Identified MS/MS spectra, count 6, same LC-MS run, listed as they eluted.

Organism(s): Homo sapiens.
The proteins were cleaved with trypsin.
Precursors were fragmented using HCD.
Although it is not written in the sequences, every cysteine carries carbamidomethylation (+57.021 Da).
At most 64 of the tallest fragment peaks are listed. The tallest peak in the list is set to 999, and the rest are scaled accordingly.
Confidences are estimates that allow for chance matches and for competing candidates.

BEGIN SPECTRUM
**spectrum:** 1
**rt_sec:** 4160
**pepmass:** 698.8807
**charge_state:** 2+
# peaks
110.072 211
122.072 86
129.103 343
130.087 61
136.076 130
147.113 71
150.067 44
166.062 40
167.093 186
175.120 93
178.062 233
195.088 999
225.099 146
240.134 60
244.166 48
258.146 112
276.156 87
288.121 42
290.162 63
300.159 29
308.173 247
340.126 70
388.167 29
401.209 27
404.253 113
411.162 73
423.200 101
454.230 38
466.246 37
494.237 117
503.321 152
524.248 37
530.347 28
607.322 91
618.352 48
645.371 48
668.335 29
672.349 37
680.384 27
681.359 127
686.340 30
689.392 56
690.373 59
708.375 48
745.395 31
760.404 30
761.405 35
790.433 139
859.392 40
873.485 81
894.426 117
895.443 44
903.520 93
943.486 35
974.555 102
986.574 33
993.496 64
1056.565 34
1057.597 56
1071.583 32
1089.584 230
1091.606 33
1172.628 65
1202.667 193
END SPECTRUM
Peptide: GHLDALTADVKEK (near certain, 99%)
Share of listed intensity explained: 64%
Protein's organism: Homo sapiens
Order taken from the database: G1-H2
Marked peaks:
ion	m/z
immonium H	110.072
y1-H2O	129.103
y1-NH3	130.087
y1	147.113
a2	167.093
b2	195.088
y2-H2O	258.146
y2	276.156
int. TAD	288.121
b3-H2O	290.162
b3	308.173
y3	404.253
b4	423.200
a5	466.246
b5	494.237
y4	503.321
b6	607.322
y5	618.352
y6	689.392
b7	708.375
y7	790.433
y8	903.520
y9	974.555
b10	993.496
y10	1089.584
y11	1202.667

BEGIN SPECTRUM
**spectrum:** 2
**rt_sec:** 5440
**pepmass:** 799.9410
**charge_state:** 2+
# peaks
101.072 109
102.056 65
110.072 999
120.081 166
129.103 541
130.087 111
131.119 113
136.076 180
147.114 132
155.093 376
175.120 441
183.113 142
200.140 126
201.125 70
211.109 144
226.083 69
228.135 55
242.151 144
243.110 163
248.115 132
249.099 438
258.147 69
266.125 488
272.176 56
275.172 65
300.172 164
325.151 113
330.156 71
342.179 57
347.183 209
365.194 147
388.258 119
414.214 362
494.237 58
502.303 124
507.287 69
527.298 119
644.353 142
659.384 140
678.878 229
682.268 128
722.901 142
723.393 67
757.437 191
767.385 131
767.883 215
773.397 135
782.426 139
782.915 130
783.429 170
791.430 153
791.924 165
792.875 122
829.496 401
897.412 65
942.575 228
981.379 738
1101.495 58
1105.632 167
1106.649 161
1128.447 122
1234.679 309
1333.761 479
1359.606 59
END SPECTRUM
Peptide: HQVEYLGLKENIR (near certain, 99%)
Share of listed intensity explained: 48%
Order taken from the database: H1-Q2, K9-I12
Marked peaks:
ion	m/z
immonium Q	101.072
immonium E	102.056
immonium H	110.072
immonium Y	136.076
y1	175.120
int. QV-CO	200.140
int. QV	228.135
b2-H2O	248.115
b2-NH3	249.099
int. KE	258.147
b2	266.125
b3-H2O	347.183
b3	365.194
b7^2	414.214
b4	494.237
y5	659.384
y12-NH3^2	722.901
p-NH3^2	791.430
y7	829.496
y8	942.575
y9	1105.632
y10	1234.679
y11	1333.761

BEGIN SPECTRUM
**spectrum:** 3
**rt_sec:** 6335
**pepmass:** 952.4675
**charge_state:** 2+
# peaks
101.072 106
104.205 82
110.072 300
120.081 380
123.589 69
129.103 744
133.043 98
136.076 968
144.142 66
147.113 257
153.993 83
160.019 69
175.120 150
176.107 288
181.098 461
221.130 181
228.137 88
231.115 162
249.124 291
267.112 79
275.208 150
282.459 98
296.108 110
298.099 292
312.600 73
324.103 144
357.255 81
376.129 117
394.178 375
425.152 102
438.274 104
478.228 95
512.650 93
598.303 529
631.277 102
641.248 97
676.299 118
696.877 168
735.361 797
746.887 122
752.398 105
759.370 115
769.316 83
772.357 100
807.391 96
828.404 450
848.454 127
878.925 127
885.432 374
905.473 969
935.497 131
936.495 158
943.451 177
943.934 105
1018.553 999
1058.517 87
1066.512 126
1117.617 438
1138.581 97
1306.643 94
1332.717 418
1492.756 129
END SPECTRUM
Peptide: FTYCSQVLGLHCYKK (near certain, 99%)
Share of listed intensity explained: 74%
Protein's organism: Homo sapiens
Order taken from the database: S5-Q6
Marked peaks:
ion	m/z
immonium Q	101.072
immonium H	110.072
immonium F	120.081
y1-H2O	129.103
immonium C(cam)	133.043
immonium Y	136.076
y1	147.113
a2	221.130
int. QV	228.137
b2-H2O	231.115
b2	249.124
y2	275.208
int. YC-CO	296.108
int. HC	298.099
int. YC	324.103
int. CSQ	376.129
b3-H2O	394.178
int. TYC	425.152
y3	438.274
y4	598.303
b5-H2O	641.248
y5	735.361
y12^2	746.887
y13^2	828.404
y6	848.454
y14^2	878.925
y7	905.473
p-H2O^2	943.451
p-NH3^2	943.934
y8	1018.553
y9	1117.617
b11	1306.643
y11	1332.717
y12	1492.756

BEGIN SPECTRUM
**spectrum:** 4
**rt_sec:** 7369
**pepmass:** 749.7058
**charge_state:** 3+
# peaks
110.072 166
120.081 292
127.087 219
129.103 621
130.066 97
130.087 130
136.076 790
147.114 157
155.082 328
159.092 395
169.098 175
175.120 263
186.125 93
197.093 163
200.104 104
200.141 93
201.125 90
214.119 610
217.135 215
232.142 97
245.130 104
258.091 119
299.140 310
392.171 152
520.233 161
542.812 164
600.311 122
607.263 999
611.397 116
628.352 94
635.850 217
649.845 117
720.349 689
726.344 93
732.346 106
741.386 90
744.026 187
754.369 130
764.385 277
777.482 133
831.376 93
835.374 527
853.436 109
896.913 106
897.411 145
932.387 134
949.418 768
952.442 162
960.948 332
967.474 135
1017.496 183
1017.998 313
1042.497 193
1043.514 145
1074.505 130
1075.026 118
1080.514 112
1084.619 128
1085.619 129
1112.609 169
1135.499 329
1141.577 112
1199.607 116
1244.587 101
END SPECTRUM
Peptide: VNLKRPCPFWNDISQCGR (near certain, 99%)
Share of listed intensity explained: 61%
Protein's organism: Homo sapiens
Order taken from the database: P6-F9
Marked peaks:
ion	m/z
immonium F	120.081
immonium W	159.092
y1	175.120
a2	186.125
b2-NH3	197.093
int. IS	201.125
b2	214.119
int. PF-CO	217.135
y2	232.142
int. PF	245.130
int. PC	258.091
y3	392.171
y4	520.233
y5	607.263
b5	611.397
b10^2	649.845
y6	720.349
p-NH3^3	744.026
b12^2	764.385
y7	835.374
y14^2	896.913
y14^2 13C	897.411
y8-NH3	932.387
y8	949.418
y15-NH3^2	952.442
y15^2	960.948
y16^2	1017.496
y16^2 13C	1017.998
y17^2	1074.505
a9	1084.619
a9 13C	1085.619
b9	1112.609
y9	1135.499

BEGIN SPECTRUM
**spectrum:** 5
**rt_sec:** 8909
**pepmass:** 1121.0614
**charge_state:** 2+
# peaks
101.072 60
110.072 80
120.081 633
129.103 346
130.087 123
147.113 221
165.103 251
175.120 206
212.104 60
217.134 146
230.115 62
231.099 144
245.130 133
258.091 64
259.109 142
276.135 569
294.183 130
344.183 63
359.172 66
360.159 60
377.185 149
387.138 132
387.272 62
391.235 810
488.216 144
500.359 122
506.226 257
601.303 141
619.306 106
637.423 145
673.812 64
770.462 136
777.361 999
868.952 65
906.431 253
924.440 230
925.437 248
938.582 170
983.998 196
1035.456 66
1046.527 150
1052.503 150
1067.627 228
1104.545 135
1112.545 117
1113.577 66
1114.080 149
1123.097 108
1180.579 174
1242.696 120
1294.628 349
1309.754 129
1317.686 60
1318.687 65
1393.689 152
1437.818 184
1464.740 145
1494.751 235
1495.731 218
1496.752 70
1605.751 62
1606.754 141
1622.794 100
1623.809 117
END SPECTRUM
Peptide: FQTEIQTVNKQFPCEPFK (near certain, 99%)
Share of listed intensity explained: 71%
Protein's organism: Homo sapiens
Order taken from the database: F1-Q2, P13-E15
Marked peaks:
ion	m/z
immonium Q	101.072
immonium F	120.081
y1-H2O	129.103
y1-NH3	130.087
y1	147.113
int. QT-H2O	212.104
int. FP-CO	217.134
int. QT	230.115
int. TE	231.099
int. FP	245.130
int. PC	258.091
b2-NH3	259.109
b2	276.135
y2	294.183
int. TEI	344.183
b3-H2O	359.172
b3-NH3	360.159
b3	377.185
y3	391.235
b4-H2O	488.216
b4	506.226
b5-H2O	601.303
b5	619.306
y6	777.361
y7-H2O	906.431
y7	924.440
y7 13C	925.437
y8-NH3	1035.456
y8	1052.503
p-NH3^2	1112.545
y9	1180.579
y10	1294.628
b11	1317.686
b11 13C	1318.687
y11	1393.689
b12	1464.740
y12	1494.751
y13-NH3	1605.751
y13	1622.794
y13 13C	1623.809

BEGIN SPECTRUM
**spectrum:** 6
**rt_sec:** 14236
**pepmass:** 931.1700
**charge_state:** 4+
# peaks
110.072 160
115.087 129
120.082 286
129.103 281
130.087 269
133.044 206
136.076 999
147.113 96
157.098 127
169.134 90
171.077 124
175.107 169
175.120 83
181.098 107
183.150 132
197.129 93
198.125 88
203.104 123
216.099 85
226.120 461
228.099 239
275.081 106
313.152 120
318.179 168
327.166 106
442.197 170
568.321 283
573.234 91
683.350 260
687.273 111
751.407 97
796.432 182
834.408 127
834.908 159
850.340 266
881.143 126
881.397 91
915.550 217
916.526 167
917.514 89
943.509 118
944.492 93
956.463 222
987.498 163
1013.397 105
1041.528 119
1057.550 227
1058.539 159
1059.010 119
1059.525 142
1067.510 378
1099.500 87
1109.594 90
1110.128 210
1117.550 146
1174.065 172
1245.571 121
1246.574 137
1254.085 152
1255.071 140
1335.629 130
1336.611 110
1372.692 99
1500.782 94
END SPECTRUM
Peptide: TTPQSEMGGYYCNVCDCVVKDSINFLDHINGK (very likely, 90%)
Share of listed intensity explained: 60%
Protein's organism: Homo sapiens
Order taken from the database: P3-Y10, N13-V14, D16-V19, D21-I23, H28-I29, N30-G31
Marked peaks:
ion	m/z
immonium H	110.072
immonium F	120.082
y1-H2O	129.103
y1-NH3	130.087
immonium C(cam)	133.044
immonium Y	136.076
y1	147.113
a2	175.107
int. PQ-CO	198.125
b2	203.104
int. QS	216.099
int. PQ	226.120
int. CN	275.081
int. PQS	313.152
y3	318.179
int. TPQ	327.166
int. PQSE	442.197
y5	568.321
int. PQSEM	573.234
y6	683.350
y7	796.432
y8	943.509
y17^2	987.498
y9	1057.550
y18-NH3^2	1059.010
y18^2	1067.510
y20^2	1174.065
y21-NH3^2	1245.571
y21^2	1254.085
y22^2	1335.629
y12	1372.692
y13	1500.782